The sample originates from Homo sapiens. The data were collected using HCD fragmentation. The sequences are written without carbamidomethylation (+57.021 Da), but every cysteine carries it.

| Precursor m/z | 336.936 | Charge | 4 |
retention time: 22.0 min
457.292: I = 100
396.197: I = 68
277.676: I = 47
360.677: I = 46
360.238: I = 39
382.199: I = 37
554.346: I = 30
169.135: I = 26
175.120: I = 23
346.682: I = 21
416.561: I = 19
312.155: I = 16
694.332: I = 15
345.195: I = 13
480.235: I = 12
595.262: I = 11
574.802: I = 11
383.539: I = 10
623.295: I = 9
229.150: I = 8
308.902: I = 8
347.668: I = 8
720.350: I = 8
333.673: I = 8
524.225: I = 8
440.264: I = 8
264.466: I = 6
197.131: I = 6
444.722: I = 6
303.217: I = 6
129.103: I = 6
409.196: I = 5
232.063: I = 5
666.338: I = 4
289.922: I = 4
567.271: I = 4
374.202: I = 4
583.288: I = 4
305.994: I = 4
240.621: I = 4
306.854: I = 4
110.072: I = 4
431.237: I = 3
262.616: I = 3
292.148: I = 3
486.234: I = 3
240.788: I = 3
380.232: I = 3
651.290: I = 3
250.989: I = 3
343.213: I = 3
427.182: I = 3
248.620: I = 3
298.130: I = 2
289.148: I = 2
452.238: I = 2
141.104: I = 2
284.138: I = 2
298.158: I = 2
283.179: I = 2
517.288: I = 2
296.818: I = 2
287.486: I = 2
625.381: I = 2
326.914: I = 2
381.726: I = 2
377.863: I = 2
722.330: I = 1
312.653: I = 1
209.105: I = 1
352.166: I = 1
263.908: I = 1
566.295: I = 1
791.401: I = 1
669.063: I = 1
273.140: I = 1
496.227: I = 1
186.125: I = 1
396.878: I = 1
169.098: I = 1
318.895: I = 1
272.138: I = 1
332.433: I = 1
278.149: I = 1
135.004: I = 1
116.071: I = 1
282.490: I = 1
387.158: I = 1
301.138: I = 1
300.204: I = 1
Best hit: PVDDRHAPPGKR
Posterior probability: 99%
Chemical formula: C57H93N21O17; From protein: Pre-mRNA-processing factor 6 (PRPF6, O94906); Precursor neutral mass: 1343.715 Da
Peaks accounted for: imm H at 110.072, internal-AP-CO at 141.104, internal-AP at 169.098, a2 at 169.135, y1 at 175.120, internal-GK at 186.125, b2 at 197.131, internal-HA at 209.105, y4++ at 229.150, b6+++ at 240.788, b7+++ at 264.466, internal-DR at 272.138, y5++ at 277.676, internal-PGK at 283.179, b5++ at 292.148, b8+++ at 296.818, y2 at 303.217, y8+++ at 306.854, b3 at 312.155, precursor-H2O++++ at 332.433, y3-NH3 at 343.213, y9+++ at 345.195, b6-NH3++ at 352.166, y3 at 360.238, b6++ at 360.677, internal-PPGK at 380.232, y7++ at 381.726, y10+++ at 383.539, b7++ at 396.197, internal-DRH at 409.196, y11+++ at 416.561, b4 at 427.182, y4-NH3 at 440.264, b8++ at 444.722, y4 at 457.292, internal-DRHA at 480.235, internal-VDDR at 486.234, y9++ at 517.288, internal-DDRH at 524.225, y5 at 554.346, y10-NH3++ at 566.295, y10++ at 574.802, b5 at 583.288, y6 at 625.381, b6 at 720.350